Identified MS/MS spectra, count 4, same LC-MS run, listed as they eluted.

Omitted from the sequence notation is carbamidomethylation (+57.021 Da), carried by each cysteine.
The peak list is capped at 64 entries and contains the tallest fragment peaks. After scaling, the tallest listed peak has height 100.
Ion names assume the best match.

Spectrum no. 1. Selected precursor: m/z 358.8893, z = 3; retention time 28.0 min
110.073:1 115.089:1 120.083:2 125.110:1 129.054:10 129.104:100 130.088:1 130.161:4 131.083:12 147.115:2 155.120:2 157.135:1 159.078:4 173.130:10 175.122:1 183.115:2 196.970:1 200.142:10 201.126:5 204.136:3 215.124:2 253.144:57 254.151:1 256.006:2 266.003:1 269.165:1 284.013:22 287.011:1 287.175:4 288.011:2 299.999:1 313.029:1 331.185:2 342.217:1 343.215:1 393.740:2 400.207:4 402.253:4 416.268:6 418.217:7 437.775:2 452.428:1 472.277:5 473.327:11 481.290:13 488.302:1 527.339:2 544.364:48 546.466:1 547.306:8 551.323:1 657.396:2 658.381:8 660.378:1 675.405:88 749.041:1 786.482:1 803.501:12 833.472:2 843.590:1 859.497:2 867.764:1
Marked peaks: 147.115 (y1 +K); 204.136 (y2 +G); 473.327 (y4 +LR); 544.364 (y5 +A); 675.405 (y6 +M); 803.501 (y7 +K); 402.253 (y7^2); 437.775 (y8^2 +A); 481.290 (y9^2 +S); 201.126 (b2 +LS); 129.104 (y1-H2O); 130.088 (y1-NH3); 343.215 (y3-NH3); 527.339 (y5-NH3); 658.381 (y6-NH3); 786.482 (y7-NH3); 393.740 (y7-NH3^2); 183.115 (b2-H2O); 254.151 (b3-H2O); 173.130 (a2); 131.083 (int SA-CO); 159.078 (int SA); 200.142 (int AK); 269.165 (int SAK-H2O); 287.175 (int SAK); 331.185 (int AKM); 418.217 (int SAKM); 472.277 (int MALR)
Top candidate: LSAKMALRGK (confident)
Theoretical neutral mass: 1073.6379 Da
Explained intensity: 71%
Protein match: Phospholipid transfer protein (PLTP, P55058)
Order not fixed by the main ion series: L7-R8

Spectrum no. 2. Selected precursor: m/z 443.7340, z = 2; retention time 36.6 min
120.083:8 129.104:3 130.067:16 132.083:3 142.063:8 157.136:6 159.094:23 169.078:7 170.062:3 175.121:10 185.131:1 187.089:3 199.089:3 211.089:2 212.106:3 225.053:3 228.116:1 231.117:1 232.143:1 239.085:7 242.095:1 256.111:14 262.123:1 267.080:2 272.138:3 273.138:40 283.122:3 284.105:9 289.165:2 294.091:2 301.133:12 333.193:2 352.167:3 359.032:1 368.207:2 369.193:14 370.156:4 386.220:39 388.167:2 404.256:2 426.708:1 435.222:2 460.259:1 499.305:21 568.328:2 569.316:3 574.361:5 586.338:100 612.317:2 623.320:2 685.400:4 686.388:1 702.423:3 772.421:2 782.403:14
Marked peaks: 175.121 (y1 +R); 289.165 (y2 +N); 386.220 (y3 +P); 499.305 (y4 +L); 586.338 (y5 +S); 772.421 (y6 +W); 301.133 (b2 +NW); 388.167 (b3 +S); 272.138 (y2-NH3); 368.207 (y3-H2O); 369.193 (y3-NH3); 568.328 (y5-H2O); 569.316 (y5-NH3); 283.122 (b2-H2O); 284.105 (b2-NH3); 370.156 (b3-H2O); 273.138 (a2); 435.222 (p-NH3^2); 212.106 (int PN); 159.094 (imm W)
Top candidate: NWSLPNR (confident)
Theoretical neutral mass: 885.4457 Da
Explained intensity: 69%
Protein match: Phospholipid transfer protein (PLTP, P55058)
Order not fixed by the main ion series: none

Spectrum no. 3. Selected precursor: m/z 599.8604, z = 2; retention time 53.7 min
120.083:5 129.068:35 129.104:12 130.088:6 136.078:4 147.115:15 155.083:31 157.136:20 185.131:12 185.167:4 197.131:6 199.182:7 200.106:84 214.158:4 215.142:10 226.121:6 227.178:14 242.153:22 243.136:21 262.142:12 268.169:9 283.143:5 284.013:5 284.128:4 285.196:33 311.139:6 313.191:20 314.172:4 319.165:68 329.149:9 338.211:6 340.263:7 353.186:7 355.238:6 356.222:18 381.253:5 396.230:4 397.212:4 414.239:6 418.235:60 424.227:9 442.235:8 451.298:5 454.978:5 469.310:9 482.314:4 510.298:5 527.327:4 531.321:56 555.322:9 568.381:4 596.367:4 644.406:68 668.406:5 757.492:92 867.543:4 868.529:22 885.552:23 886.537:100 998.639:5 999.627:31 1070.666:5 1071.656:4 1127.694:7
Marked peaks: 147.115 (y1 +K); 262.142 (y2 +D); 319.165 (y3 +G); 418.235 (y4 +V); 531.321 (y5 +L); 644.406 (y6 +L); 757.492 (y7 +L); 886.537 (y8 +Q(deam)); 999.627 (y9 +L); 1070.666 (y10 +A); 129.068 (b2 +AG); 200.106 (b3 +A); 313.191 (b4 +L); 442.235 (b5 +Q(deam)); 555.322 (b6 +L); 668.406 (b7 +L); 129.104 (y1-H2O); 130.088 (y1-NH3); 868.529 (y8-H2O); 424.227 (b5-H2O); 285.196 (a4); 414.239 (a5); 527.327 (a6); 157.136 (int AL-CO); 185.131 (int AL); 199.182 (int LL-CO); 215.142 (int LQ(deam)-CO); 227.178 (int LL); 242.153 (int GAL); 243.136 (int LQ(deam)); 314.172 (int ALQ(deam)); 340.263 (int LLL); 356.222 (int LQ(deam)L); 469.310 (int LQ(deam)LL)
Top candidate: AGALQ(deam)LLLVGDK (confident)
Theoretical neutral mass: 1197.6969 Da
Explained intensity: 82%
Protein match: Phospholipid transfer protein (PLTP, P55058)
Order not fixed by the main ion series: A1-G2

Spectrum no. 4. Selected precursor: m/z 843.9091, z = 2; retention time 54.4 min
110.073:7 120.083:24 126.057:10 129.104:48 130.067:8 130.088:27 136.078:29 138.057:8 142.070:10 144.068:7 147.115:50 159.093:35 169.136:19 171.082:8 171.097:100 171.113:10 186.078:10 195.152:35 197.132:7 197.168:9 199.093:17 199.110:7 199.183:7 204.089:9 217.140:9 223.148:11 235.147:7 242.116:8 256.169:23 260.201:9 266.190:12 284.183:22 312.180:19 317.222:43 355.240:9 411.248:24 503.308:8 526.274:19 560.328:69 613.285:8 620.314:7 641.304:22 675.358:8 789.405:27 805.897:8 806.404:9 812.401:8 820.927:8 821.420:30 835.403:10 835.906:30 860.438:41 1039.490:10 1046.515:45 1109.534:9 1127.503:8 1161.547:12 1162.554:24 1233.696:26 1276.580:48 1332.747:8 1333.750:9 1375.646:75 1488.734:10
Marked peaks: 147.115 (y1 +K); 260.201 (y2 +L); 317.222 (y3 +G); 503.308 (y4 +W); 560.328 (y5 +G); 675.358 (y6 +D); 789.405 (y7 +N); 860.438 (y8 +A); 1046.515 (y9 +W); 1161.547 (y10 +D); 1276.580 (y11 +D); 1375.646 (y12 +V); 1488.734 (y13 +I); 129.104 (y1-H2O); 130.088 (y1-NH3); 159.093 (imm W)
Top candidate: (ac)-RIVDDWANDGWGLK (fairly confident)
Theoretical neutral mass: 1685.8162 Da
Explained intensity: 43%
Protein match: Calnexin (CANX, P27824)
Order not fixed by the main ion series: none

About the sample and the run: The sample analysed here came from Homo sapiens. Digestion protease: trypsin. Fragmentation method: HCD.